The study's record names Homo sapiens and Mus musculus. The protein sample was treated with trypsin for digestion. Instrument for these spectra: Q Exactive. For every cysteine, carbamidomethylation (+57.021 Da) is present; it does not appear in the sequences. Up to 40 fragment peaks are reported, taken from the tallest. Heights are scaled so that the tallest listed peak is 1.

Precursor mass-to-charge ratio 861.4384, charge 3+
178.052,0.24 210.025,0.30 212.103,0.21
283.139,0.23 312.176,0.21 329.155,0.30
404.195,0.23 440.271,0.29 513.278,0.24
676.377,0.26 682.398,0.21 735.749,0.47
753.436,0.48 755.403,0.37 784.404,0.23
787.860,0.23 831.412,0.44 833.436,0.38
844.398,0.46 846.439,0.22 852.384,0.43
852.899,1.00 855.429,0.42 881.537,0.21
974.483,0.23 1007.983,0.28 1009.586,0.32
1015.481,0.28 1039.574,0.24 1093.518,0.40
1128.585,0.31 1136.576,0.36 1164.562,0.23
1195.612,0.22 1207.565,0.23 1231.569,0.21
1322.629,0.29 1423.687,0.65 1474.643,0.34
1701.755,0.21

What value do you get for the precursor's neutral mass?
The calculation (m/z − 1.00728) × 3 returns 2581.293 Da.

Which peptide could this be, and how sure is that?
RGDALIEMESEQDVQKALEKHR
Est. probability: 99%

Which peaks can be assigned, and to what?
y2 312.18; y3 440.27; y5 682.40; y6 753.44; y7 881.54; y8 1009.59; y11^2 676.38; y13^2 784.40; b3 329.16; b5 513.28; b7 755.40; b9 1015.48; b11 1231.57; b13 1474.64; b15 1701.76; precursor-18^3 855.43

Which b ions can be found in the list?
b3, b5, b7, b9, b11, b13 and b15.